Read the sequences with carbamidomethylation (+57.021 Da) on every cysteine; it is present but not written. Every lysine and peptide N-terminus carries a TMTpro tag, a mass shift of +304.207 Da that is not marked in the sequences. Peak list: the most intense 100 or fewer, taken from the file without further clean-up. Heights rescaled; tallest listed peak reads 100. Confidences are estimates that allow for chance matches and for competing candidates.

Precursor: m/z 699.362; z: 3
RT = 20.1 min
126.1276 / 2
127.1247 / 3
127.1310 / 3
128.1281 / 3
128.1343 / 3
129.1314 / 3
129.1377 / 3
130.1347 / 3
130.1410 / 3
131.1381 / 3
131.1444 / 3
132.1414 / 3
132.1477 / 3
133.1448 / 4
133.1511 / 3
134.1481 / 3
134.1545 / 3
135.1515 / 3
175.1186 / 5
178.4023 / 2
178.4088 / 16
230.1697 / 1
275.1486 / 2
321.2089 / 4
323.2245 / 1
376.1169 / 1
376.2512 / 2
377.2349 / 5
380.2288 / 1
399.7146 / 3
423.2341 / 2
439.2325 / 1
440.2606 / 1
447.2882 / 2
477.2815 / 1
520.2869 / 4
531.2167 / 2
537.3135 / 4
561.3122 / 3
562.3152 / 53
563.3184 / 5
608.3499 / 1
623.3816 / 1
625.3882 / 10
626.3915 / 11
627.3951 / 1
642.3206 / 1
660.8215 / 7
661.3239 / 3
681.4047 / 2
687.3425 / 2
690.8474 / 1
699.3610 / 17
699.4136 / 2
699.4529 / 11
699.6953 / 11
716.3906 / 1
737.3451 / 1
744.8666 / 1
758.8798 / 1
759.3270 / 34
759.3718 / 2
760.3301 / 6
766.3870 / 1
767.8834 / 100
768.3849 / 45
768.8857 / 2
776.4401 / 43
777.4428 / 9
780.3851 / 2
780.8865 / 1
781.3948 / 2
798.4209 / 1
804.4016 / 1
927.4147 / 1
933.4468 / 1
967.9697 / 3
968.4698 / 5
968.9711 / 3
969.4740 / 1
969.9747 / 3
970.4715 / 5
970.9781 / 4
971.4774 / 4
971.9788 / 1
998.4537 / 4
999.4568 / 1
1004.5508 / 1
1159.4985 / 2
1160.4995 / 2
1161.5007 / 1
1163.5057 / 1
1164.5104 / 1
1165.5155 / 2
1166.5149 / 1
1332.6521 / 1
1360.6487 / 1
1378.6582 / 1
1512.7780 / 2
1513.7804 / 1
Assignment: AADPGPGAELDPAAPPPAR plus a sodium ion in place of a proton (+21.982 Da), site not determined [good]
Species: Homo sapiens
Precursor neutral mass: 2095.064 Da
Fragment ions: 126.13 reporter ion; 127.12 reporter ion; 127.13 reporter ion; 128.13 reporter ion; 128.13 reporter ion; 129.13 reporter ion; 129.14 reporter ion; 130.13 reporter ion; 130.14 reporter ion; 131.14 reporter ion; 131.14 reporter ion; 132.14 reporter ion; 132.15 reporter ion; 133.14 reporter ion; 133.15 reporter ion; 134.15 reporter ion; 134.15 reporter ion; 135.15 reporter ion; 175.12 y(1); 376.25 b(1); 423.23 y(4)-NH3; 440.26 y(4); 447.29 b(2); 520.29 y(5)-NH3; 531.22 int. PGPGAE[Cation:Na]; 537.31 y(5); 562.32 b(3); 563.32 b(3) M+1; 608.35 y(6); 642.32 y(13)(2+); 690.85 y(14)(2+); 699.36 precursor(3+); 699.70 precursor(3+) M+1; 716.39 b(5); 758.88 y(16)-H2O(2+); 759.37 y(16)-NH3(2+); 767.88 y(16)(2+); 768.38 y(16)(2+) M+1; 768.89 y(16)(2+) M+2; 776.44 y(8); 777.44 y(8) M+1; 1004.55 y(10)

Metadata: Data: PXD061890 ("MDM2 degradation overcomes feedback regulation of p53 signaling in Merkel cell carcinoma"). The sample is from Homo sapiens. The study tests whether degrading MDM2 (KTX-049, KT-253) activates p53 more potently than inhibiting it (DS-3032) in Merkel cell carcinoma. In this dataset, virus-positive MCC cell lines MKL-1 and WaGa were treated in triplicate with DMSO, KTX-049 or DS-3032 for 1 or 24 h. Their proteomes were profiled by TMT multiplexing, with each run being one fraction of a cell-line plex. Cleaved with trypsin. These are HCD spectra acquired on Orbitrap Fusion Lumos.